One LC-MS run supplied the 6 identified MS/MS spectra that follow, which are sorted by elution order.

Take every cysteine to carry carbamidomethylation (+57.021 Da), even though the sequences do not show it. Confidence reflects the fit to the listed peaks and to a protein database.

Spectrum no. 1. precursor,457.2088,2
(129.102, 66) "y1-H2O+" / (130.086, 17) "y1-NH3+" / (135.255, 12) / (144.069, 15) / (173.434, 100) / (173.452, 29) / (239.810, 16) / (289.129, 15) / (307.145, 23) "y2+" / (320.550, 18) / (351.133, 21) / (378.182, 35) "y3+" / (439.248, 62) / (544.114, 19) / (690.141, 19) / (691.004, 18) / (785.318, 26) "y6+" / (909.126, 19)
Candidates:
- KDYEACK: very high
Intensity explained: 32%
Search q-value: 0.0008
From protein: BBSome complex member BBS4 (Bbs4, Q8C1Z7)
Protein's organism: Mus musculus
Observed mass: 912.403 Da

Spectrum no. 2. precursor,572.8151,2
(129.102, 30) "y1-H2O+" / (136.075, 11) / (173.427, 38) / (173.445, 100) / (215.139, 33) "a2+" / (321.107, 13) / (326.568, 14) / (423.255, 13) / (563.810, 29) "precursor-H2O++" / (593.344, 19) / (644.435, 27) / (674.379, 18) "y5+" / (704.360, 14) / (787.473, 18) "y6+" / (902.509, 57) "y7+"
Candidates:
- ELDLLREEK: high
Intensity explained: 43%
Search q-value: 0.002
From protein: Synaptonemal complex central element protein 1 (Syce1, Q9D495)
Protein's organism: Mus musculus
Observed mass: 1143.616 Da

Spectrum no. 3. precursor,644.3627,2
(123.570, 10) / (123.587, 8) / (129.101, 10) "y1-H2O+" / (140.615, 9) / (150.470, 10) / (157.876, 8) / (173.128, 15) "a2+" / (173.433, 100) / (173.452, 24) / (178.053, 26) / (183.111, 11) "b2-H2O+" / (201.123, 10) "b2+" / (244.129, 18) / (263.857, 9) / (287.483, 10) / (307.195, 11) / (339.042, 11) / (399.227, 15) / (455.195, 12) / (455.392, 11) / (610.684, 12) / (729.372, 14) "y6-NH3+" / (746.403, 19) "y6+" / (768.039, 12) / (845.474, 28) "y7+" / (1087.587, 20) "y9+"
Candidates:
- VTELVQTQLEK: high
Intensity explained: 29%
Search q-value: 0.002
From protein: Cilia- and flagella-associated protein 44 (Cfap44, E9Q5M6)
Protein's organism: Mus musculus
Observed mass: 1286.711 Da

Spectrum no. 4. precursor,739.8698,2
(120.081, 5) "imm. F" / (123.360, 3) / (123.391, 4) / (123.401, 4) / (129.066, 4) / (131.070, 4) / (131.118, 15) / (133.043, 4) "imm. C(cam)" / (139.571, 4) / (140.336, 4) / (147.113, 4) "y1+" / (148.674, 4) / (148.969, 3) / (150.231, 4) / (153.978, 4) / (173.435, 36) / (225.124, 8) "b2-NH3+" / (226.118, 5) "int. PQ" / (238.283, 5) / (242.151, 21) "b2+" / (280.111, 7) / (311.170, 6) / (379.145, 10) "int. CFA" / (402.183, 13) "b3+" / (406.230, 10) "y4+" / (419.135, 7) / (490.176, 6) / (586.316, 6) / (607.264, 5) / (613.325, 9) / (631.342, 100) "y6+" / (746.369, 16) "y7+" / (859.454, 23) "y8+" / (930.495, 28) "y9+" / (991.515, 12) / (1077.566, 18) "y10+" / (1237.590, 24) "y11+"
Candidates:
- LQCFALDPQTSAK: very high
Intensity explained: 65%
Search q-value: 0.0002
From protein: Centrosomal protein of 120 kDa (Cep120, Q7TSG1)
Protein's organism: Mus musculus
Observed mass: 1477.725 Da

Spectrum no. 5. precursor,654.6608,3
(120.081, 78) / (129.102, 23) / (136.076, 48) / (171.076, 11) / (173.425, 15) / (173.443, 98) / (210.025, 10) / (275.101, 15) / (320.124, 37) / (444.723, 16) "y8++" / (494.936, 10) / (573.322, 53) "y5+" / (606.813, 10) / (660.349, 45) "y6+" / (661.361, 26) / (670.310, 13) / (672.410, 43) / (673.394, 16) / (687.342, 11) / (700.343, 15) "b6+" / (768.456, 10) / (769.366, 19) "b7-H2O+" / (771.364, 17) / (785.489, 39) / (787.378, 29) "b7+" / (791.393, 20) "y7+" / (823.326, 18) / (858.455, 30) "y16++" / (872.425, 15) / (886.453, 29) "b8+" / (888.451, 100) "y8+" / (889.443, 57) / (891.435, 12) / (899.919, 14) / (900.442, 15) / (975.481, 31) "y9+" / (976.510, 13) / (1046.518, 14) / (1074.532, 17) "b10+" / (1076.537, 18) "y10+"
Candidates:
- MDRPSISVTSPMSPGMLR: very high
Intensity explained: 38%
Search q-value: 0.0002
From protein: Regulating synaptic membrane exocytosis protein 2 (Rims2, Q9EQZ7)
Protein's organism: Mus musculus
Observed mass: 1960.961 Da

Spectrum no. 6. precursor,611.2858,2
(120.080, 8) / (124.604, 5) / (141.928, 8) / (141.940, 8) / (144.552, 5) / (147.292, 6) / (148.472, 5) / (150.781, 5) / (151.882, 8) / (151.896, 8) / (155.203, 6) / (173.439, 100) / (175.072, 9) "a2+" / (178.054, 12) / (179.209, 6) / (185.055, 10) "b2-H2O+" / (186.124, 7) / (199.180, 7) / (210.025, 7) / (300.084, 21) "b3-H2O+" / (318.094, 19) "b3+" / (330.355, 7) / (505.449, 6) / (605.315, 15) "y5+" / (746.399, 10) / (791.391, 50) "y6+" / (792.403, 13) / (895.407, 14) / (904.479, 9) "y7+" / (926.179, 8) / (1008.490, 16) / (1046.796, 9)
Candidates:
- DSDIWEDTLK: high
Intensity explained: 31%
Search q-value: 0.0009
From protein: Protein FAM227B (Fam227b, Q9D518)
Protein's organism: Mus musculus
Observed mass: 1220.557 Da

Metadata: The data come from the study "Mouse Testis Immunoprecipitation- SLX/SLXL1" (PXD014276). The sample is from Mus musculus. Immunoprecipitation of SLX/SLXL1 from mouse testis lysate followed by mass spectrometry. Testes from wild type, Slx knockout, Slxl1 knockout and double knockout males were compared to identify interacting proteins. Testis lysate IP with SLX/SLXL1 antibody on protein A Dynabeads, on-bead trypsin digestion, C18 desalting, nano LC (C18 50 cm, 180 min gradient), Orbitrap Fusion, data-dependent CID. Protein digestion was performed with trypsin. Dissociation method: HCD.